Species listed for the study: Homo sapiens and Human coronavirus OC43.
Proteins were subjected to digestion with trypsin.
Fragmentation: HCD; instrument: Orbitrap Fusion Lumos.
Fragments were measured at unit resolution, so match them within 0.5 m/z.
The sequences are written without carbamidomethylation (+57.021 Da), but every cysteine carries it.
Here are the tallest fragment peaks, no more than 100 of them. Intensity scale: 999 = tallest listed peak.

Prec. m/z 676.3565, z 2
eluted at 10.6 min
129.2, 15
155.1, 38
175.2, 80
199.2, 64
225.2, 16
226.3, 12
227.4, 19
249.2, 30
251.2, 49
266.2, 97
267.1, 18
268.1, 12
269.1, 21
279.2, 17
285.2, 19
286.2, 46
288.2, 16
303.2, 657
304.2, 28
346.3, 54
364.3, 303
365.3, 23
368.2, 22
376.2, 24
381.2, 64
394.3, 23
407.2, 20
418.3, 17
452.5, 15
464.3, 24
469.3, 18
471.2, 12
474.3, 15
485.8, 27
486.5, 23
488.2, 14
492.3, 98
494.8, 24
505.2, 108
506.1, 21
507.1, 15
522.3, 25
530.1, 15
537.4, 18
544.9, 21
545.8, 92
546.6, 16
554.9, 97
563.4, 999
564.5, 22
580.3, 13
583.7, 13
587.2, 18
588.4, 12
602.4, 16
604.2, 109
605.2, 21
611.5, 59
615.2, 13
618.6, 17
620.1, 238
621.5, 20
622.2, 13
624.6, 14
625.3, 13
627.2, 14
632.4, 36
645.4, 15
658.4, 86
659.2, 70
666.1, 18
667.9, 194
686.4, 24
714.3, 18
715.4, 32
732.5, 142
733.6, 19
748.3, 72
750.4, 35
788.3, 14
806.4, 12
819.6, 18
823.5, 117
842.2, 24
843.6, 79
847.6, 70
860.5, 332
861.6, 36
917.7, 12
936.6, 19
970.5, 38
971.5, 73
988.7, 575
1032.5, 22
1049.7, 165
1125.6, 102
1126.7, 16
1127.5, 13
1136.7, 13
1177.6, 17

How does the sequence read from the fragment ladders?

The precursor ion (m/z 676.3565, charge 2+) has a neutral mass of 1350.698 Da.

y series read C-terminus first; origin at water plus a proton (19.018):
y1 175.2: +156.2 = R
y2 303.2: +128.0 = K/Q
y4 505.2: +202.0 = perhaps A + M, or D + S, or T + T (order unknown)
y5 604.2: +99.0 = V
y6 732.5: +128.3 = K/Q
y7 860.5: +128.0 = K/Q
y8 988.7: +128.2 = K/Q
y9 1125.6: +136.9 = H
Intact peptide (MH+) less the final y ion: 226.1 = perhaps E + P, or L/I + L/I (order unknown)

b series, N-terminal residue first, counted from a proton (1.007):
b? 364.3: +363.3 = a gap, not read here
b? 492.3: +128.0 = K/Q
b? 748.3: +256.0 = tentatively K/Q + K/Q
b? 847.6: +99.3 = V
b? 1049.7: +202.1 = perhaps A + M, or D + S, or T + T (order unknown)
Last b -> MH+ - H2O (whole peptide): 284.0 = perhaps F + H, or H + M(+15.99), or K/Q + R (order unknown)

These singly charged ions give only part of the sequence: (226.1 Da)H(K/Q)(K/Q)(K/Q)V(202.1 Da)(K/Q)R.

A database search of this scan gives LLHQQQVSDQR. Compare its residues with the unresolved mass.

226.1 Da is LL, whose residues add up to 226.168.
202.1 Da is SD, whose residues add up to 202.059.
Total: 1350.700 Da calculated, 1350.698 Da from the precursor.

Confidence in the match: very strong
Matched peaks: 175.2 is y1; 199.2 is a2; 286.2 is y2-NH3; 303.2 is y2; 346.3 is b3-H2O; 364.3 is b3; 365.3 is b3 iso1; 464.3 is a4; 492.3 is b4; 494.8 is y8^2; 505.2 is y4; 506.1 is y4 iso1; 563.4 is y9^2; 604.2 is y5; 605.2 is y5 iso1; 620.1 is y10^2 or b5; 715.4 is y6-NH3; 732.5 is y6; 733.6 is y6 iso1; 748.3 is b6; 847.6 is b7; 860.5 is y7; 861.6 is y7 iso1; 970.5 is y8-H2O; 971.5 is y8-NH3; 988.7 is y8; 1032.5 is b9-NH3; 1049.7 is b9; 1125.6 is y9; 1126.7 is y9 iso1